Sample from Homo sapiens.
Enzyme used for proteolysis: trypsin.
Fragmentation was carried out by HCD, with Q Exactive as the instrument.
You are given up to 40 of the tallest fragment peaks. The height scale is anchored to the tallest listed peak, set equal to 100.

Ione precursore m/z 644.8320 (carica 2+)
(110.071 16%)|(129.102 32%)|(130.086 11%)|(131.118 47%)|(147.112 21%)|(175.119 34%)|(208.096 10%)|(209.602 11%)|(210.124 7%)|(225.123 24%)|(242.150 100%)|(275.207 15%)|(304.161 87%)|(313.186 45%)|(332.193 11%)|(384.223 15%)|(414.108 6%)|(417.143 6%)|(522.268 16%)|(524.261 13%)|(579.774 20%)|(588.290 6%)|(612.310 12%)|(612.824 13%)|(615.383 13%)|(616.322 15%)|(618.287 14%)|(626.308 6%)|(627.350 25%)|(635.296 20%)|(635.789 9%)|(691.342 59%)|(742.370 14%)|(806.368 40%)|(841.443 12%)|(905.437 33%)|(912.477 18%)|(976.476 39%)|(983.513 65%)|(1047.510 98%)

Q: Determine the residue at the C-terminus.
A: Lysine, K.

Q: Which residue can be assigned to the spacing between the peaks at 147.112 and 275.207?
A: Delta = 128.095; match: lysine (K) (residue mass 128.095).

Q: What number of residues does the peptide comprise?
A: Residue count: 12.

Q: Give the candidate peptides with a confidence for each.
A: LQAAVDGPM(ox)DKK
Assignment confidence: very high
Alternative assignments: none

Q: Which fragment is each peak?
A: 147.11 (y1 +K), 275.21 (y2 +K), 691.34 (y6), 806.37 (y7 +D), 905.44 (y8 +V), 976.48 (y9 +A), 1047.51 (y10 +A), 524.26 (y10²⁺), 588.29 (y11²⁺ +Q), 242.15 (b2 +LQ), 313.19 (b3 +A), 384.22 (b4 +A), 129.10 (y1-H2O), 130.09 (y1-NH3), 742.37 (y7-CH4SO), 841.44 (y8-CH4SO), 912.48 (y9-CH4SO), 983.51 (y10-CH4SO), 579.77 (y11-NH3²⁺), 225.12 (b2-NH3), 417.14 (int(DGPM(ox)))

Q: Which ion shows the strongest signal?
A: It is b2 at m/z 242.150: the first 2 residues (LQ), charge 1+.

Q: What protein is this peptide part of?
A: B-cell receptor-associated protein 31 (BCAP31, P51572), residues 233 to 244.